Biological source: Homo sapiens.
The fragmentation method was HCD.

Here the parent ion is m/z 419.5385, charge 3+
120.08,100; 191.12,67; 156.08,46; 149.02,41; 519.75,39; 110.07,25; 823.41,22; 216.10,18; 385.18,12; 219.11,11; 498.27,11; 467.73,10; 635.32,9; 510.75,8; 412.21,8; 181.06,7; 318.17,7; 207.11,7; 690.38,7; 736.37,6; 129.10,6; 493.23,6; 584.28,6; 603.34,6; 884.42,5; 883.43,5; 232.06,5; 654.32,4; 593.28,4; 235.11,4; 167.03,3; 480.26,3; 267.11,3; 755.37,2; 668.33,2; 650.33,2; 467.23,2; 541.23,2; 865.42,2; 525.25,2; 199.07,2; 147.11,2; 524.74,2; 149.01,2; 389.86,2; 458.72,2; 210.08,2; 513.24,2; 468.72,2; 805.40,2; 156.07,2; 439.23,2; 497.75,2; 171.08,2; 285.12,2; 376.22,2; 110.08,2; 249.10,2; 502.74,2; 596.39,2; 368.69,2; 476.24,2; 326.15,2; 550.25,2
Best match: AFSQSTHLTQH (prob. 99%)
Mods: none; Chemical formula: C54H81N17O18; Calculated monoisotopic mass: 1255.5945 Da; Error: -0.7 ppm; Matched intensity: 75%; Bond coverage: 9 of 10; Protein: Zinc finger and SCAN domain-containing protein 22 (ZSCAN22, P10073); Residues: 388-398; Measured neutral mass: 1255.594 Da
Identified fragments:
156.08: y1
385.18: y3
498.27: y4
635.32: y5
318.17: y5++
736.37: y6
368.69: y6++
823.41: y7
412.21: y7++
476.24: y8++
519.75: y9++
593.28: y10++
219.11: b2
267.11: y2-NH3
480.26: y4-H2O
805.40: y7-H2O
467.23: y8-H2O++
467.73: y8-NH3++
510.75: y9-H2O++
584.28: y10-H2O++
191.12: a2
207.11: internal-FS-CO
216.10: internal-SQ
235.11: internal-FS
326.15: internal-STH
439.23: internal-STHL
110.07: Imm-H
120.08: Imm-F